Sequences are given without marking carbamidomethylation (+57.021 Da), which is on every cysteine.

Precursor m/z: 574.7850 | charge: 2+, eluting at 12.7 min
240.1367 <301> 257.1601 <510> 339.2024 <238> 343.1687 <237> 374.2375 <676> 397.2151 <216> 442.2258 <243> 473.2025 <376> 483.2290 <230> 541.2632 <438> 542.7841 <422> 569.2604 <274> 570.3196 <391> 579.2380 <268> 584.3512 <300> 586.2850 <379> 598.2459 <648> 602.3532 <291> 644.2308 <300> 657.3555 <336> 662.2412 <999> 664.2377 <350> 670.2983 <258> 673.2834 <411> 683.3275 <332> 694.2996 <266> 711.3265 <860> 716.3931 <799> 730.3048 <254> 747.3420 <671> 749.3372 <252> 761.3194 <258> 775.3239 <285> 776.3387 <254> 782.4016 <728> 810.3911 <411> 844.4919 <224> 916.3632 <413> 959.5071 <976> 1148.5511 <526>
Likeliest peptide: (+42.01)-M(+15.99)DKNDLVQK, 99%
Chemical formula: C47H81N13O18S; Calculated mass: 1147.5543 Da; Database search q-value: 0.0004
Ions assigned: 257.1601 -> y2-H2O; 374.2375 -> y3; 442.2258 -> internal-NDLV; 542.7841 -> precursor-CH4SO^2+; 598.2459 -> b5-CH4SO; 602.3532 -> y5; 644.2308 -> b5-H2O; 662.2412 -> b5; 711.3265 -> b6-CH4SO; 716.3931 -> y6; 775.3239 -> b6; 810.3911 -> b7-CH4SO; 844.4919 -> y7; 959.5071 -> y8; 1148.5511 -> precursor

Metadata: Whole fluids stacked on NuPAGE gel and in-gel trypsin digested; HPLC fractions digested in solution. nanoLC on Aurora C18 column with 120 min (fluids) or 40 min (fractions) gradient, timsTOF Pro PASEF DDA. The peptides come from proteins digested with trypsin. Instrument for these spectra: timsTOF Pro.